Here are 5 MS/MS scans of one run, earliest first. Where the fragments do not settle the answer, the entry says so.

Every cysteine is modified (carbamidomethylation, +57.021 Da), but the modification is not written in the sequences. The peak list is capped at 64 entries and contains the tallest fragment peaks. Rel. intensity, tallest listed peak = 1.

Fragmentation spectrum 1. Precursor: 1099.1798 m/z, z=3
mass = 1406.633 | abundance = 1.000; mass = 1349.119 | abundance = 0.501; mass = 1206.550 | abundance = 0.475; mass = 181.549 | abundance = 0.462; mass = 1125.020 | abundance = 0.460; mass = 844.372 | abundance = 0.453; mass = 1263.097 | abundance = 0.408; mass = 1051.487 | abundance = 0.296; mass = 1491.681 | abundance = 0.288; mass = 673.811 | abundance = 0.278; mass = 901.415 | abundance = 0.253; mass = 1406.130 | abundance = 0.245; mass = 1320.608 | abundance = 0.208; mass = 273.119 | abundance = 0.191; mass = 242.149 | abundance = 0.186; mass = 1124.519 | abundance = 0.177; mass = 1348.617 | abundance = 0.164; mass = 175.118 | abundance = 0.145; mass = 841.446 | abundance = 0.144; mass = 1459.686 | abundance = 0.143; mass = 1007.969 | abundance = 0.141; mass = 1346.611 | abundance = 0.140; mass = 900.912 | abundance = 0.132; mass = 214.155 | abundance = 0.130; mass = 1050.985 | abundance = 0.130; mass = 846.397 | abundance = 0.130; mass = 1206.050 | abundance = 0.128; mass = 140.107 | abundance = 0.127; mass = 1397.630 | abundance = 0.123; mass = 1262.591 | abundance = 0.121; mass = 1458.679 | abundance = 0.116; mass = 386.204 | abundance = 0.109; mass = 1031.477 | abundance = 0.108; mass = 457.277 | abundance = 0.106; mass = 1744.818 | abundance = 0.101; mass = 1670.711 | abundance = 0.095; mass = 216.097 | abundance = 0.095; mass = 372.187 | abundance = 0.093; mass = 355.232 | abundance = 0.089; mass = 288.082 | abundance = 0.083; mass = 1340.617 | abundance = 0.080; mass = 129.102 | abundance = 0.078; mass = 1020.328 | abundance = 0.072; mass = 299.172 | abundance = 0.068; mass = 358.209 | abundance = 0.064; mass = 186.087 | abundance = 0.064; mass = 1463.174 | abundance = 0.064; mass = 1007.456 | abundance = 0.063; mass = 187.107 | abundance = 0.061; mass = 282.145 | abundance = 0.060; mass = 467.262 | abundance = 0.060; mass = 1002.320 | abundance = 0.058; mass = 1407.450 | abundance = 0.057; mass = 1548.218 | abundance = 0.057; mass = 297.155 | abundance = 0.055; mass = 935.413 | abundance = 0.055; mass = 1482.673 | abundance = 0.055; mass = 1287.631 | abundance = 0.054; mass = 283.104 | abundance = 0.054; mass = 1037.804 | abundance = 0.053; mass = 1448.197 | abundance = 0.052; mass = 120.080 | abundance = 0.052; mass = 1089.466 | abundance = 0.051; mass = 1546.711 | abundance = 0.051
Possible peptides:
- VSQGLN(deam)GDLYFSNVLPEDTREDYICYAR: fairly high, 85%
- VSQGLNGDLYFSN(deam)VLPEDTREDYICYAR: very low, 5%
Same sequence; the site is what is uncertain.
Assigned peaks, assuming the first:
120.080	Imm-F
175.118	y(1)
187.107	b(2)
273.119	internal-SQG
288.082	internal-N(deam)GD
297.155	b(3)-H2O
299.172	internal-QGL
372.187	b(4)
386.204	internal-SQGL
467.262	b(5)-H2O
673.811	y(10)++
844.372	y(13)++
900.912	y(14)++
901.415	y(14)++ isotope
1050.985	y(17)++
1051.487	y(17)++ isotope
1089.466	y(8)
1124.519	y(18)++
1125.020	y(18)++ isotope
1206.050	y(19)++
1262.591	y(20)++
1346.611	y(10)
1348.617	y(22)++
1349.119	y(22)++ isotope
1406.130	y(23)++
1482.673	y(25)-NH3++
1546.711	y(26)-NH3++
1670.711	y(13)-NH3

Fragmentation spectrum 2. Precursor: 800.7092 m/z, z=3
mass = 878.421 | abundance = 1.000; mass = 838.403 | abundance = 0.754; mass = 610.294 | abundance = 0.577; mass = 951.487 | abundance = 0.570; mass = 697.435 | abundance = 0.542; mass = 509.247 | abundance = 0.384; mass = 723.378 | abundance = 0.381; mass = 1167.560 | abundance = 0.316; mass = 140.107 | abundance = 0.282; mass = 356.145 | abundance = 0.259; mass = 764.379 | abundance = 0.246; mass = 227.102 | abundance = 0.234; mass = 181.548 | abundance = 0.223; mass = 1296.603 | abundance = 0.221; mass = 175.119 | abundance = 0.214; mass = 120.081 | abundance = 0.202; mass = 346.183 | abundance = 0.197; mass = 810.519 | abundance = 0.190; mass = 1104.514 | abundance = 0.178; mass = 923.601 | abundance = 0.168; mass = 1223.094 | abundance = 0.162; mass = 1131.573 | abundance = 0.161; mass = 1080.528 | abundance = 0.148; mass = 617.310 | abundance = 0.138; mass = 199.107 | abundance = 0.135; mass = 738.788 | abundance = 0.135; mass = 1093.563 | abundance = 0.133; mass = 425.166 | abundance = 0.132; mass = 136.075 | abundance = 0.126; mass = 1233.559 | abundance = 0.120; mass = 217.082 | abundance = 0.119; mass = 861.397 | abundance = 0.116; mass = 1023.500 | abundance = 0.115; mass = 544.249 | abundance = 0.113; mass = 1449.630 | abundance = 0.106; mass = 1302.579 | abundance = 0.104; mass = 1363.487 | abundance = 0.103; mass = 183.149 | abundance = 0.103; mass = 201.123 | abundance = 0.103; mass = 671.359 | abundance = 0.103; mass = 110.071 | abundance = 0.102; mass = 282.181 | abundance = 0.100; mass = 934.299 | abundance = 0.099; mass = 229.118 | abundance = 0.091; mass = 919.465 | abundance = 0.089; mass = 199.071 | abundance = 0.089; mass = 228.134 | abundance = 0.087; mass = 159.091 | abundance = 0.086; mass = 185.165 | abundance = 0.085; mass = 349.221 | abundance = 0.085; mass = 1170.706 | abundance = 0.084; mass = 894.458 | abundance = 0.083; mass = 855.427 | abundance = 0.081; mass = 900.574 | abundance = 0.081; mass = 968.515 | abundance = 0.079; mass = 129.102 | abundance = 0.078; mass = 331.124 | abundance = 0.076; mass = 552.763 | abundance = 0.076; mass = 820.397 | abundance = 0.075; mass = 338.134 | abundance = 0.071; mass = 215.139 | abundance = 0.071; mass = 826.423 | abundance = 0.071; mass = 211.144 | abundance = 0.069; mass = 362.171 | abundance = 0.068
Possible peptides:
- (prop)-KPGMFFNPEESELDLTYGNR: very low, 30%
- K(prop)PGMFFNPEESELDLTYGNR: very low, 5%
Same sequence; the site is what is uncertain.
Assigned peaks, assuming the first:
120.081	Imm-F
136.075	Imm-Y
175.119	y(1)
199.071	internal-ES-H2O
199.107	internal-PE-CO
201.123	internal-LD-CO
215.139	internal-LT
217.082	internal-ES
227.102	internal-PE
229.118	internal-LD
282.181	b(2)
338.134	internal-PEE-H2O
346.183	y(3)
356.145	internal-PEE
509.247	y(4)
544.249	b(9)-NH3++
552.763	b(9)++
610.294	y(5)
617.310	b(5)
723.378	y(6)
764.379	b(6)
820.397	y(7)-H2O
838.403	y(7)
861.397	b(7)-NH3
878.421	b(7)
951.487	y(8)
1080.528	y(9)
1104.514	b(9)
1167.560	y(10)
1233.559	b(10)
1296.603	y(11)
1302.579	b(11)-H2O
1449.630	b(12)

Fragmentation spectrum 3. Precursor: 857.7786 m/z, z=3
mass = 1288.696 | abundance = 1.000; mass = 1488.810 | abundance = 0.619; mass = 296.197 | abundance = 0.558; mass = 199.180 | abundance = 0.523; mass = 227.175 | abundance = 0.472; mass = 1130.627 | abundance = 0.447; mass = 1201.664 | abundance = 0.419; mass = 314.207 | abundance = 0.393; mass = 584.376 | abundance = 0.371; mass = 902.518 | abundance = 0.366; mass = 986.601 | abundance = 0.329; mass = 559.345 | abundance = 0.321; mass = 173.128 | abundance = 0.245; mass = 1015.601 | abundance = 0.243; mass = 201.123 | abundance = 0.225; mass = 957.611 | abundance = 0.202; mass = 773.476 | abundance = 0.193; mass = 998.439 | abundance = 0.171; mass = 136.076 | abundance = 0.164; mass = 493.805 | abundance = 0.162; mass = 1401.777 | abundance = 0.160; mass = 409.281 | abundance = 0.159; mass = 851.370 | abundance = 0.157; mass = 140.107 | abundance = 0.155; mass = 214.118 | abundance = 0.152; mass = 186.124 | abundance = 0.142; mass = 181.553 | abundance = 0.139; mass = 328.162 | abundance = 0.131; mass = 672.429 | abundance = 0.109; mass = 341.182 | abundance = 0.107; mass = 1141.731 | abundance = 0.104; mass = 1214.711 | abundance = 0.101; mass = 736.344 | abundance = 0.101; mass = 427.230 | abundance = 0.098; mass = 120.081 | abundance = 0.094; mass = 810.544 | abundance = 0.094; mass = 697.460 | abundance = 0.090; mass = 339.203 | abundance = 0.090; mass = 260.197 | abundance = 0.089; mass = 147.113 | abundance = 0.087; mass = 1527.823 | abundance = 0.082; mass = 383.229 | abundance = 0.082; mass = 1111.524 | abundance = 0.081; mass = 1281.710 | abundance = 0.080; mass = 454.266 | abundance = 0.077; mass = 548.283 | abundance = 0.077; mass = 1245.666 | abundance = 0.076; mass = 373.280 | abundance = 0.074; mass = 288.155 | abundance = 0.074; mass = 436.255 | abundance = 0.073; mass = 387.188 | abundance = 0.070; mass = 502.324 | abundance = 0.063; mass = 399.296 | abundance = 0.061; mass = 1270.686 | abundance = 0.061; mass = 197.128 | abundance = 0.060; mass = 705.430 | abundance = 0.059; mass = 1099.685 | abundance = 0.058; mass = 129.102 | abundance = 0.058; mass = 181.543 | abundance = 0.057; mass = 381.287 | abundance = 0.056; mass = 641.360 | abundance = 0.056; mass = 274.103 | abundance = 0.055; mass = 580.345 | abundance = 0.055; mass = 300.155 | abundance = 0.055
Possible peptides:
- MQDTSVSFGYQLDLPKANLLFK(prop): very low, 30%
- MQDTSVSFGYQLDLPK(prop)ANLLFK: very low, 10%
Same sequence; the site is what is uncertain.
Assigned peaks, assuming the first:
120.081	Imm-F
136.076	Imm-Y
493.805	y(8)++
559.345	y(4)-NH3
986.601	y(8)
1099.685	y(9)
1214.711	y(10)

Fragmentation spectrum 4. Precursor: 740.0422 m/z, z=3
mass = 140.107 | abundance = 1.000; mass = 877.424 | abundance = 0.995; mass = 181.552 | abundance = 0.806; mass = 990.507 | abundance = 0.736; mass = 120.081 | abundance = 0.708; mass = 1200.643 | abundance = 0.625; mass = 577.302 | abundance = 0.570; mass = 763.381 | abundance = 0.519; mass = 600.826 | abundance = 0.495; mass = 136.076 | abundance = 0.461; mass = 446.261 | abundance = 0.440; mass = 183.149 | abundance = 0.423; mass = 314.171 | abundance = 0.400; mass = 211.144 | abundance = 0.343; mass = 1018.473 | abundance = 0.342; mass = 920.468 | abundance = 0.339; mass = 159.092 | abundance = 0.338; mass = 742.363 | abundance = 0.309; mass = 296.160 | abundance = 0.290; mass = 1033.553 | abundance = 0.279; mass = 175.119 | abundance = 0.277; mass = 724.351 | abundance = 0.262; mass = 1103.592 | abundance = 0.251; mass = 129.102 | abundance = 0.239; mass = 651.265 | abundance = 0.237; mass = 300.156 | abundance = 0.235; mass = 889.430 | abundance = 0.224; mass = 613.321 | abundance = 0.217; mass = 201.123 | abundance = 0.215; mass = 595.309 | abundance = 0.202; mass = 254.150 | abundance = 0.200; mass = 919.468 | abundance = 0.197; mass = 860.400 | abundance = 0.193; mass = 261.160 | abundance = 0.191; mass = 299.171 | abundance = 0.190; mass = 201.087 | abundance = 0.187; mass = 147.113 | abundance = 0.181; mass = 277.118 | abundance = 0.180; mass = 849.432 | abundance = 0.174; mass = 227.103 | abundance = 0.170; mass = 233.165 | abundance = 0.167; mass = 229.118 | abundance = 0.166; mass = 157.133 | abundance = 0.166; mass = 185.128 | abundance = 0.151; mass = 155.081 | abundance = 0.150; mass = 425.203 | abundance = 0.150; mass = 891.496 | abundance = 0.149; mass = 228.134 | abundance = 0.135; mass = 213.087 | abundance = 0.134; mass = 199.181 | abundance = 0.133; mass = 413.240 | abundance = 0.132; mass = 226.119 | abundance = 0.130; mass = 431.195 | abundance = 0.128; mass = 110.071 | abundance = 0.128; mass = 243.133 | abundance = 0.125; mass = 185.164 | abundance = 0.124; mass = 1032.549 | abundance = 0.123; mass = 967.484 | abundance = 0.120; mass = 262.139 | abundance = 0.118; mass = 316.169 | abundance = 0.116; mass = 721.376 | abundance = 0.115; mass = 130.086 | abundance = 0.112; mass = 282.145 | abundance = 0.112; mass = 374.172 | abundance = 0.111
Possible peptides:
- EAVEK(prop)EFEPLLNWMK(prop)DK: fairly high, 90%
Assigned peaks:
120.081	Imm-F
129.102	y(1)-H2O
130.086	y(1)-NH3
147.113	y(1)
159.092	Imm-W
183.149	internal-PL-CO
201.087	b(2)
201.123	internal-VE-CO
211.144	internal-PL
227.103	internal-EP
228.134	internal-LN
229.118	internal-VE
262.139	y(2)
277.118	internal-EF
282.145	b(3)-H2O
296.160	internal-EK(prop)-H2O
300.156	b(3)
314.171	internal-EK(prop)
316.169	internal-MK(prop)
374.172	internal-FEP
413.240	internal-VEK(prop)
431.195	internal-MK(prop)D
446.261	y(3)
577.302	y(4)
595.309	b(5)-H2O
600.826	y(9)++
613.321	b(5)
724.351	b(6)-H2O
742.363	b(6)
763.381	y(5)
860.400	y(6)-NH3
877.424	y(6)
889.430	b(7)
990.507	y(7)
1018.473	b(8)
1103.592	y(8)
1200.643	y(9)

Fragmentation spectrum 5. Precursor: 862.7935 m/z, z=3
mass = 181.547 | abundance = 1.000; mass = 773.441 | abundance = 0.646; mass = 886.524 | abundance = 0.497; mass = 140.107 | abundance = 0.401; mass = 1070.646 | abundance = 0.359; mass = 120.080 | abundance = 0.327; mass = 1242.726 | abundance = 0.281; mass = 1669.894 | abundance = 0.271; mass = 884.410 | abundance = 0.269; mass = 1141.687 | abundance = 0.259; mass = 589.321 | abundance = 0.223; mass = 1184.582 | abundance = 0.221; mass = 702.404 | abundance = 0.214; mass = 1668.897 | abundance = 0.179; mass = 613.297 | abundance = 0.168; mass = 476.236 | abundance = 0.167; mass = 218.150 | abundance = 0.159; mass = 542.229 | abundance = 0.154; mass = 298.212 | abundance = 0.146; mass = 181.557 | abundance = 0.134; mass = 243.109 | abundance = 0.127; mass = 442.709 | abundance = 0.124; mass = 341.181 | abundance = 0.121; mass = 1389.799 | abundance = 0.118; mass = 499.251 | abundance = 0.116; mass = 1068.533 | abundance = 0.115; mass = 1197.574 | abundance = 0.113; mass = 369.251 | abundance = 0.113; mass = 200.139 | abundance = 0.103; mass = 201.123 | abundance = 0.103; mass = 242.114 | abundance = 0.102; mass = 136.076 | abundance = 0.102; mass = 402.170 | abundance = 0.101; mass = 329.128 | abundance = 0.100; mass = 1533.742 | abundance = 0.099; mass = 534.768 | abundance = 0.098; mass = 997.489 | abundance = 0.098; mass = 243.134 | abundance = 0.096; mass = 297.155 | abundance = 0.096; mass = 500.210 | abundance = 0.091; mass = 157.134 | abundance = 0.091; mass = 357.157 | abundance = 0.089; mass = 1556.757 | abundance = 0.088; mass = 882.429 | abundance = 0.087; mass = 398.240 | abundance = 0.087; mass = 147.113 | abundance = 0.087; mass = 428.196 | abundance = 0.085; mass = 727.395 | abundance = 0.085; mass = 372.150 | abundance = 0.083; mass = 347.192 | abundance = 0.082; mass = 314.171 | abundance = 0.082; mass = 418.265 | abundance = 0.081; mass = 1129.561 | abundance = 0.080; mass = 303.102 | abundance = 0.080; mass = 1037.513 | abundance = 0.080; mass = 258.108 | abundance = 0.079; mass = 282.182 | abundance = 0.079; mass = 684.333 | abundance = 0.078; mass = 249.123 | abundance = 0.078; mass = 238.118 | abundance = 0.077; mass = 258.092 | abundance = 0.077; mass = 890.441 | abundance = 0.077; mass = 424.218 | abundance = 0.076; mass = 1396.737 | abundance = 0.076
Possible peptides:
- NQEQLAAELAEFTAK(prop)IALLEEAK: fairly high, 90%
Assigned peaks:
120.080	Imm-F
147.113	y(1)
200.139	y(2)-H2O
201.123	y(2)-NH3
218.150	y(2)
243.109	b(2)
243.134	internal-EL
249.123	internal-FT
258.108	internal-QE
298.212	internal-K(prop)I
314.171	internal-AEL
347.192	y(3)
369.251	internal-AK(prop)I
372.150	b(3)
476.236	y(4)
499.251	internal-QEQL
500.210	b(4)
589.321	y(5)
613.297	b(5)
684.333	b(6)
702.404	y(6)
773.441	y(7)
884.410	b(8)
886.524	y(8)
997.489	b(9)
1068.533	b(10)
1070.646	y(9)
1141.687	y(10)
1197.574	b(11)
1242.726	y(11)
1389.799	y(12)

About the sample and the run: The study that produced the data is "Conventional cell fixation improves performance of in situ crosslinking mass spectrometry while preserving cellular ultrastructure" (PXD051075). Species in the dataset: Escherichia coli and Homo sapiens. Proteins were subjected to digestion with trypsin. Acquired on Orbitrap Eclipse with HCD.